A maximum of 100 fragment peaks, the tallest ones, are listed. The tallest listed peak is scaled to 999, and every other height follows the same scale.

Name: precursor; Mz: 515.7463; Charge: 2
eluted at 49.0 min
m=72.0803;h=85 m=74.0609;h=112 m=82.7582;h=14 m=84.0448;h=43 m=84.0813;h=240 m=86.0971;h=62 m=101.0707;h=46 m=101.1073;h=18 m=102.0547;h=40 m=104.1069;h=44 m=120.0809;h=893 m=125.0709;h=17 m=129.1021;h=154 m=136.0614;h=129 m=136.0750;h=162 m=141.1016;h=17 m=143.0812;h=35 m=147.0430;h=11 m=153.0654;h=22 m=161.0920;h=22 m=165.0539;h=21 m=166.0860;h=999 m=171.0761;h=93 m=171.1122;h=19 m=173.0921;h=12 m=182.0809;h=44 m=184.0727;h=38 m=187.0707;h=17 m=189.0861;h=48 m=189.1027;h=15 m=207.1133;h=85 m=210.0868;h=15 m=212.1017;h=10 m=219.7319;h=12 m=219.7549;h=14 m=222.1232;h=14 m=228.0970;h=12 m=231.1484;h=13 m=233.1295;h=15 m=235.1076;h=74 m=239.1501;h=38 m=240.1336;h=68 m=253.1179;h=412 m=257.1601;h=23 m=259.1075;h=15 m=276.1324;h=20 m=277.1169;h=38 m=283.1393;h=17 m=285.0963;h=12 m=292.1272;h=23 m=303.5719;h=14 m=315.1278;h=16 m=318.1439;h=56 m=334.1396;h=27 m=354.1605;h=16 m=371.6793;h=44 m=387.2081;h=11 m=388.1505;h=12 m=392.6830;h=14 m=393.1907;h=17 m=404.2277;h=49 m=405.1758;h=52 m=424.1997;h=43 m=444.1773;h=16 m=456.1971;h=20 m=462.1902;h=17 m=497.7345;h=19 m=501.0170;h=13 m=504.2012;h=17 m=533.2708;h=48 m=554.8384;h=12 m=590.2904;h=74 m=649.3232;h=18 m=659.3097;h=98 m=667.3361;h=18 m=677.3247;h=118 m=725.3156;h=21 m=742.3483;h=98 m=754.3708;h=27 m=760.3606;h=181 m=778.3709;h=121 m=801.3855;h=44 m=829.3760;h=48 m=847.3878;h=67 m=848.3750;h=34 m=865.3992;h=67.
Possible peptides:
1. KQFEGSTSF | 0.99
Modifications: none | Elemental formula: C46H67N11O16 | Calculated mass: 1029.4767 Da | Mass error: +1.3 ppm | Bonds covered: 7 of 8 | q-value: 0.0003 | Protein's organism: Homo sapiens | Precursor neutral mass: 1029.478 Da
Assigned peaks: 166.0860: y1, 253.1179: y2, 257.1601: b2, 404.2277: b3, 533.2708: b4, 590.2904: b5, 677.3247: b6, 778.3709: b7, 865.3992: b8, 235.1076: y2-H2O, 239.1501: b2-H2O, 240.1336: b2-NH3, 659.3097: b6-H2O, 760.3606: b7-H2O, 847.3878: b8-H2O, 848.3750: b8-NH3, 424.1997: b8-H2O 2+, 101.1073: a1, 161.0920: ST-CO internal, 171.0761: ST-H2O internal, 187.0707: EG internal, 189.0861: ST internal, 259.1075: FE-H2O internal, 276.1324: QF internal, 277.1169: FE internal, 334.1396: FEG internal, 405.1758: QFE internal, 74.0609: Imm-T, 84.0448: Imm-E-H2O, 84.0813: Imm-K-NH3, 101.0707: Imm-Q, 102.0547: Imm-E, 120.0809: Imm-F

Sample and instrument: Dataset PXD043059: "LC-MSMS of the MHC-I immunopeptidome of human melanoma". The sample originates from Homo sapiens. The sample: extract: MHC class I immunoprecipitated peptides. No protease digestion was performed before the peptides were measured. Instrument for these spectra: orbitrap.